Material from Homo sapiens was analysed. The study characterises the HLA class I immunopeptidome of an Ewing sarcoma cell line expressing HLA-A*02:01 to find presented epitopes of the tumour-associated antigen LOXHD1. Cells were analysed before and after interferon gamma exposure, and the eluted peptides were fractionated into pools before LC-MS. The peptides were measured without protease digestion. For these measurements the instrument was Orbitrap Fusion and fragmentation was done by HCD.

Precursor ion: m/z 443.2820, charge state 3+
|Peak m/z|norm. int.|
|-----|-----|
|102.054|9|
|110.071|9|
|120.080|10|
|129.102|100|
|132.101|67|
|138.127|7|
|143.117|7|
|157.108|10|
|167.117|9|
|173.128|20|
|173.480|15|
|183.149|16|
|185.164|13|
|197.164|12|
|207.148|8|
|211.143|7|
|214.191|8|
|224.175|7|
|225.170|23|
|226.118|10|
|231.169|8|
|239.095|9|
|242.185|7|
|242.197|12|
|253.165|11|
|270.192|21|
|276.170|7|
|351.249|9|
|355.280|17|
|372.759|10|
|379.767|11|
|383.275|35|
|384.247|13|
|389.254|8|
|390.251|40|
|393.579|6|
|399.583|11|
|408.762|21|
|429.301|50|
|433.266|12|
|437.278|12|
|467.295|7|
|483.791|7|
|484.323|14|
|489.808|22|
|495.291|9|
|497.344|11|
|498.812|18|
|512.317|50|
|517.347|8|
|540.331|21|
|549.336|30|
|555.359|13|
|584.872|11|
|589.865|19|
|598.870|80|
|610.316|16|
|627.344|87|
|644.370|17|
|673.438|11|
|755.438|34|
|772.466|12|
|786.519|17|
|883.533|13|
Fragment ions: 102.054 immonium E, 132.101 y1, 214.191 internal KI-28, 231.169 y2, 242.185 internal KI, 242.197 a2, 253.165 b2-17, 270.192 b2, 351.249 y6(2+), 355.280 a3, 383.275 b3, 408.762 y7(2+), 433.266 b7-18(2+), 437.278 precursor-18(3+), 484.323 a4, 489.808 b8-18(2+), 495.291 b4-17, 498.812 b8(2+), 512.317 b4, 540.331 b9-18(2+), 549.336 b9(2+), 589.865 b10-18(2+), 598.870 b10(2+), 610.316 b5-17, 627.344 b5, 755.438 b6, 883.533 b7
Best match: RLLEDKKITVL, confident, 99%
Mods: none | Theoretical neutral mass: 1326.8235 Da | Mass error: +0.5 ppm | Explained intensity: 54% | Organism: Homo sapiens | Measured neutral mass: 1326.824 Da | Order taken from the database: R1-L2